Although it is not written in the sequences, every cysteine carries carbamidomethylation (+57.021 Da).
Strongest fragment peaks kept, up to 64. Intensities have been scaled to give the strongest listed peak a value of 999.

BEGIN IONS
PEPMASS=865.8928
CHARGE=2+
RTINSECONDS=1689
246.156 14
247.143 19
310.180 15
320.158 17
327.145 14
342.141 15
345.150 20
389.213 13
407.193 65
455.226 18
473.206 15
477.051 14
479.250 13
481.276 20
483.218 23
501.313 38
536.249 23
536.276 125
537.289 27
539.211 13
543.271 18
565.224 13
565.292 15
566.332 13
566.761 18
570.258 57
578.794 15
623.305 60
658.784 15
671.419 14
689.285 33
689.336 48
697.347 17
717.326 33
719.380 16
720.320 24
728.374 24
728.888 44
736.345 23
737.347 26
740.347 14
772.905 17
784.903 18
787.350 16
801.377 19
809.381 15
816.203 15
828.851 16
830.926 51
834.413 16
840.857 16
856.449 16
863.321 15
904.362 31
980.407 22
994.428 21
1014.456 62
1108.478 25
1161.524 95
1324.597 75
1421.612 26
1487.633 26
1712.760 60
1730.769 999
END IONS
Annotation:
1730.769 precursor
536.276 y4
1161.524 y9
1324.597 y10
407.193 b3
1014.456 y8
623.305 y5
570.258 b4
689.336 a5
717.326 b5
1421.612 b11
737.347 y6
1487.633 y11
1108.478 b8
720.320 y6-NH3
994.428 b7
310.180 y2
Top candidate: DKYYFNYNSPEYK
P(correct): 99%
Modified residues: none
Elemental formula: C82H107N17O25
Bonds covered: 8 of 12
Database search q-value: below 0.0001
Protein: ABC transporter, periplasmic substrate-binding protein (BruAb2_0952, Q576V0)
Neutral mass: 1729.771 Da

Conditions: The origin of the sample is Brucella abortus. Cells lysed with DDM buffer and sonicated; avidin blocking; MpcA-StrepTag affinity purification on MagStrep XT beads; FASP tryptic digestion; LC-MS/MS on a timsTOF Pro. Sample conditions: material: cell lysate; extract: Strep-tag affinity pull-down of MpcA (MagStrep XT beads). The sample was digested using trypsin. Acquisition instrument: timsTOF Pro.